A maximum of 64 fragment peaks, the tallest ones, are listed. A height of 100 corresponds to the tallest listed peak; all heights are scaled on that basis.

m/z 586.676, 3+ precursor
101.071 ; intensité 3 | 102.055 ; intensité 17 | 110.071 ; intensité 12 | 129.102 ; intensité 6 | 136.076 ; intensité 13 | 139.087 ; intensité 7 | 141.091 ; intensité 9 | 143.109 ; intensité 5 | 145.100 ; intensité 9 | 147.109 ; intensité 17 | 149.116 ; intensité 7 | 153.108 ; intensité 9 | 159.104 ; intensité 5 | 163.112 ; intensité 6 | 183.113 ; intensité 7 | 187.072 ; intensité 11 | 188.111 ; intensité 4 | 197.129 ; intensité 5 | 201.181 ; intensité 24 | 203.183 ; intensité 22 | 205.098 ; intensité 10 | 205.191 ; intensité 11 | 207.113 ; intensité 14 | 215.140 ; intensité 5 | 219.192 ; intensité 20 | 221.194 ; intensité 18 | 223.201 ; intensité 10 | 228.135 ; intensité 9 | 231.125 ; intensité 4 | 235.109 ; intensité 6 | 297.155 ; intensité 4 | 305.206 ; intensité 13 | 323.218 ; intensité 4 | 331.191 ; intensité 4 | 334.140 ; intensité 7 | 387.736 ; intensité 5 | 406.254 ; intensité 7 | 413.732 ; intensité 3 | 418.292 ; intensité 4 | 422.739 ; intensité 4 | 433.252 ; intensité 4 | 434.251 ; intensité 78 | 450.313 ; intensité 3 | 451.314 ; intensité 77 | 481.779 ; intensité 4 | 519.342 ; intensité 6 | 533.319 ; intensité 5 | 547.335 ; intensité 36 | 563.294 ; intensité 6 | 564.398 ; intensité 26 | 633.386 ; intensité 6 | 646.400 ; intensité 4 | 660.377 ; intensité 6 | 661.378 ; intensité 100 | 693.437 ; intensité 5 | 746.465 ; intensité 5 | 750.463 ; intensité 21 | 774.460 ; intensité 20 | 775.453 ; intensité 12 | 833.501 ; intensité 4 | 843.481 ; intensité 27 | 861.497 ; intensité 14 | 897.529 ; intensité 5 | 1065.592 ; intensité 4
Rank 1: (itraq8)-ELNLSFGEIK(itraq8) - 0.99
Bond coverage: 9 of 9
Precursor neutral mass: 1757.006 Da
Residues the ladder does not order: none
Ions assigned:
661.378  b(3)
434.251  b(1)
451.314  y(1)
547.335  b(2)
843.481  b(5)-H2O
564.398  y(2)
750.463  y(4)
774.460  b(4)
102.055  Imm-E
861.497  b(5)
187.072  int GE
205.098  int FG
228.135  int LN
334.140  int FGE
406.254  a(1)
633.386  a(3)
519.342  a(2)
746.465  a(4)
693.437  y(3)
897.529  y(5)
833.501  a(5)

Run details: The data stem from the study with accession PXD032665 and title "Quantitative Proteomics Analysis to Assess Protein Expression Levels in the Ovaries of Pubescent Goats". The analysed material came from Capra hircus. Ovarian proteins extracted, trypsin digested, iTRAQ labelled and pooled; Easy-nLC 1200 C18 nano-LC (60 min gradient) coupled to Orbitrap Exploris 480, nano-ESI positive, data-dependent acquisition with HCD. Conditions of this sample: strain: Anhui white goat; material: ovary; itraq mix: prepubertal and pubertal ovaries. Protein digestion was performed with trypsin.